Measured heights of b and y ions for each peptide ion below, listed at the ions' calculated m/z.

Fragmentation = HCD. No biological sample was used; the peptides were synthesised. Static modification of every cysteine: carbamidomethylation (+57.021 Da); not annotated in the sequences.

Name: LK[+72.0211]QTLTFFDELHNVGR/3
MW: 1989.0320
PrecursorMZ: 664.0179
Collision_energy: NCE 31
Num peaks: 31
175.119 63 y_1
232.140 49 y_2
291.659 19 y_5^2+
314.207 100 b_2
331.209 30 y_3
348.201 14 y_6^2+
412.722 12 y_7^2+
442.266 26 b_3
445.252 49 y_4
452.761 6 b_7^2+
470.236 14 y_8^2+
526.295 1 b_8^2+
543.314 21 b_4
543.770 41 y_9^2+
582.311 93 y_5
617.304 19 y_10^2+
667.828 36 y_11^2+
695.395 45 y_6
724.370 21 y_12^2+
757.445 1 b_6
774.894 28 y_13^2+
824.437 40 y_7
830.422 31 b_13^2+
838.923 1 y_14^2+
938.981 18 y_15^2+
939.464 55 y_8
1086.533 75 y_9
1233.601 35 y_10
1334.649 37 y_11
1447.733 5 y_12
1548.781 3 y_13

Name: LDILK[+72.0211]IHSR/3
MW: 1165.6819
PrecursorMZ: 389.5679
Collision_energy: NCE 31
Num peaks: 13
175.119 89 y_1
200.109 4 y_3^2+
229.118 61 b_2
262.151 35 y_2
342.202 11 b_3
356.709 86 y_5^2+
399.210 33 y_3
413.251 100 y_6^2+
469.793 38 y_7^2+
512.294 88 y_4
527.306 58 y_8^2+
712.410 68 y_5
825.494 65 y_6

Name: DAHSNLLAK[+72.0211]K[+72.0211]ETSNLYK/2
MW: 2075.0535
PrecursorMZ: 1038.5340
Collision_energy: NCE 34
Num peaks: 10
147.113 44 y_1
310.176 52 y_2
324.130 100 b_3
411.162 46 b_4
423.260 15 y_3
624.335 20 y_5
725.383 20 y_6
854.425 27 y_7
1022.527 18 b_9
1054.542 13 y_8

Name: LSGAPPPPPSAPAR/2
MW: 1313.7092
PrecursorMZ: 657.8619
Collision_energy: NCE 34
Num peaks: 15
175.119 33 y_1
201.123 15 b_2
258.145 42 b_3
329.182 15 b_4
348.195 68 y_7^2+
396.722 86 y_8^2+
426.235 6 b_5
445.248 83 y_9^2+
493.775 97 y_10^2+
598.331 17 y_6
695.383 34 y_7
717.393 7 b_8
792.436 100 y_8
889.489 77 y_9
986.542 97 y_10

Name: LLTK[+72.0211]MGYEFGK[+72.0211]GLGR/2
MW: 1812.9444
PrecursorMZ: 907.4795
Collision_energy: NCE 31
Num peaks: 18
175.119 42 y_1
227.175 36 b_2
232.140 10 y_2
345.224 27 y_3
402.246 35 y_4
528.339 13 b_4
602.362 9 y_5
659.380 35 b_5
659.383 35 y_6
716.401 2 b_6
743.872 5 y_12^2+
935.495 24 y_8
1098.558 5 y_9
1155.575 100 b_9
1155.579 100 y_10
1212.597 27 b_10
1286.620 69 y_11
1486.736 7 y_12

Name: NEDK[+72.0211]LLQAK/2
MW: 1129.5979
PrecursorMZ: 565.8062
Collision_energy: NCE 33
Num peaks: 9
147.113 100 y_1
218.150 35 y_2
244.093 8 b_2
346.208 11 y_3
359.120 6 b_3
459.293 12 y_4
572.377 8 y_5
772.493 9 y_6
887.520 17 y_7

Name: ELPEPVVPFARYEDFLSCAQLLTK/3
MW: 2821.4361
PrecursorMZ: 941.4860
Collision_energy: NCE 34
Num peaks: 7
147.113 31 y_1
243.134 10 b_2
340.187 93 b_3
361.245 24 y_3
602.387 81 y_5
673.424 100 y_6
1295.666 10 y_11

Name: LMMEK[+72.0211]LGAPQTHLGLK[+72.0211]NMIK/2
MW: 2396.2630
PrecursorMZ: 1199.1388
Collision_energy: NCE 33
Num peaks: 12
147.113 13 y_1
245.132 38 b_2
505.215 15 b_4
505.280 13 y_4
726.406 12 y_12^2+
875.502 39 y_7
988.586 33 y_8
1125.645 22 y_9
1451.804 100 y_12
1522.841 13 y_13
1579.862 59 y_14
1692.947 20 y_15

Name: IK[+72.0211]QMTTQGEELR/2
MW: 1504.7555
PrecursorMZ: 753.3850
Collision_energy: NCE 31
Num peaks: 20
175.119 24 y_1
288.203 20 y_2
314.207 86 b_2
417.246 5 y_3
442.266 44 b_3
467.235 4 y_8^2+
532.756 1 y_9^2+
546.288 5 y_4
573.307 12 b_4
596.785 2 y_10^2+
603.310 29 y_5
674.354 4 b_5
696.843 12 y_11^2+
731.368 15 y_6
832.416 34 y_7
933.464 59 y_8
1064.504 65 y_9
1089.525 2 b_9
1192.563 100 y_10
1392.679 3 y_11

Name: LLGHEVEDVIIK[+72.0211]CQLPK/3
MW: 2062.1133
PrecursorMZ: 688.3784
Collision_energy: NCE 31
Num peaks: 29
147.113 37 y_1
227.175 8 b_2
243.158 1 y_4^2+
244.166 100 y_2
325.187 2 b_6^2+
357.250 19 y_3
389.708 2 b_7^2+
421.256 6 b_4
447.222 24 b_8^2+
479.773 2 y_7^2+
485.308 10 y_4
496.756 6 b_9^2+
550.298 16 b_5
553.298 4 b_10^2+
585.849 1 y_9^2+
609.840 4 b_11^2+
649.367 14 b_6
707.884 5 y_11^2+
709.898 2 b_12^2+
778.409 7 b_7
789.913 2 b_13^2+
821.940 2 y_13^2+
893.436 61 b_8
959.011 1 b_16^2+
975.522 1 y_16^2+
992.505 79 b_9
1105.589 35 b_10
1218.673 9 b_11
1418.789 2 b_12

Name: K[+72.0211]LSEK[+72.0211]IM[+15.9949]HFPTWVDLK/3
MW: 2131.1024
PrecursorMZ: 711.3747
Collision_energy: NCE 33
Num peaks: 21
147.113 68 y_1
201.123 22 b_3^2+
260.197 100 y_2
314.207 48 b_2
375.224 50 y_3
401.239 25 b_3
474.292 15 y_4
530.282 16 b_4
645.321 6 y_10^2+
660.372 13 y_5
730.398 5 b_5
761.419 5 y_6
801.921 11 y_12^2+
843.482 5 b_6
858.472 95 y_7
866.442 5 y_13^2+
909.958 44 y_14^2+
966.500 14 y_15^2+
1005.540 32 y_8
1142.599 26 y_9
1289.635 14 y_10

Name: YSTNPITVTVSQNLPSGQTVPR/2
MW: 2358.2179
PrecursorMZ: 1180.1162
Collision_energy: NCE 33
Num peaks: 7
175.119 37 y_1
272.172 24 y_2
841.453 80 y_8
1196.638 19 y_11
1283.670 67 y_12
1483.786 100 y_14
1683.902 43 y_16

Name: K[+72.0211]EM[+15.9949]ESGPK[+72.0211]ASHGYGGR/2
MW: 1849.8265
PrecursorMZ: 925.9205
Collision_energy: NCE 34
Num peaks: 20
175.119 14 y_1
232.140 8 y_2
289.162 36 y_3
330.166 40 b_2
452.225 19 y_4
477.201 25 b_3
509.247 54 y_5
551.275 8 y_10^2+
579.786 17 y_11^2+
606.244 11 b_4
623.302 9 y_12^2+
646.306 38 y_6
733.338 61 y_7
761.341 17 y_14^2+
804.375 71 y_8
1101.544 70 y_10
1158.565 100 y_11
1245.597 72 y_12
1342.594 8 b_11
1374.640 31 y_13

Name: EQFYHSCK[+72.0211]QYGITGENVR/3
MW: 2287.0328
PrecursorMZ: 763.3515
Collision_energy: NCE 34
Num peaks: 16
175.119 14 y_1
258.108 9 b_2
274.187 3 y_2
338.175 2 y_6^2+
388.230 10 y_3
405.177 2 b_3
517.273 5 y_4
568.240 4 b_4
574.294 40 y_5
675.342 97 y_6
705.299 5 b_5
788.426 24 y_7
792.331 5 b_6
845.448 100 y_8
1008.511 46 y_9
1136.569 11 y_10